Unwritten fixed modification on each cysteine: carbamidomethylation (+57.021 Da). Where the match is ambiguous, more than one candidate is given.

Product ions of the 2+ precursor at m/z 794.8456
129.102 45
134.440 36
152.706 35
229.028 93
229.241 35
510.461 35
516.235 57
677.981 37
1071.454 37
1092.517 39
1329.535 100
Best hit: KEEEPEAEEEEVAA
Probability: 60%
Observed mass: 1587.677 Da
Fragment assignments:
129.102 45 n/a
134.440 36 n/a
152.706 35 n/a
229.028 93 n/a
229.241 35 n/a
510.461 35 n/a
516.235 57 b4
677.981 37 n/a
1071.454 37 b9
1092.517 39 n/a
1329.535 100 b11

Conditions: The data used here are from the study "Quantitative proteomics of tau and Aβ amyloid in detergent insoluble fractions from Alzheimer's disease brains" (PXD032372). Sample from Homo sapiens. Conditions of this sample: material: frontal cortex; clinical group: Alzheimer's disease. Proteins were digested with Lys-N. Peptides were fragmented with HCD and the spectra were recorded on Orbitrap Eclipse.